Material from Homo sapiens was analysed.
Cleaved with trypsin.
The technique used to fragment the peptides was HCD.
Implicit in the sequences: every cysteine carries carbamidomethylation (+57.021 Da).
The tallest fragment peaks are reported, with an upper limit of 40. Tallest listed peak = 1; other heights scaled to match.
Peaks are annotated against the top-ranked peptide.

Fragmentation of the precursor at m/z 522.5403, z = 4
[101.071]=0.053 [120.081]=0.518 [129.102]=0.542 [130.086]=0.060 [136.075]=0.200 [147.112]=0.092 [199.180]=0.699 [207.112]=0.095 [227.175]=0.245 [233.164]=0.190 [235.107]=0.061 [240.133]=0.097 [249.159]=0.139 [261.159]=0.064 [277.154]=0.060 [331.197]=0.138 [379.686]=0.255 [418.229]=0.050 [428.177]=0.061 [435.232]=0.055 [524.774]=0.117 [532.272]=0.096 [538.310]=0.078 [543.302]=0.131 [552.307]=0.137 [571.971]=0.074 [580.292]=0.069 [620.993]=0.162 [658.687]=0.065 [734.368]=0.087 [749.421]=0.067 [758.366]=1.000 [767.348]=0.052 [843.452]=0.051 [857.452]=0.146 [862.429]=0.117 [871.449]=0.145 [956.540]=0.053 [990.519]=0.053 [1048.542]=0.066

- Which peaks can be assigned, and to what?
  y1 +K at 147.11; y3 +PS at 331.20; y4 +S at 418.23; y5 +N at 532.27; y7 +PE at 758.37; y7^2+ at 379.69; y8 +L at 871.45; y13^2+ at 749.42; y15^2+ +SE at 857.45; y15^3+ at 571.97; y16^3+ +F at 620.99; y17^3+ +L at 658.69; b2 +IL at 227.18; y1-18 at 129.10; y1-17 at 130.09; a2 at 199.18; int FS-28 at 207.11; int LF-28 at 233.16; int FS at 235.11; int LF at 261.16; int PENS at 428.18; imm Q at 101.07; imm F at 120.08

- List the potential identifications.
  ILFSEKEIQKLPENSPSK
Conf.: 0.99

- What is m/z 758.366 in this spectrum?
  The m/z 758.366 peak is y7, meaning the last 7 residues (PENSPSK), charge 1+.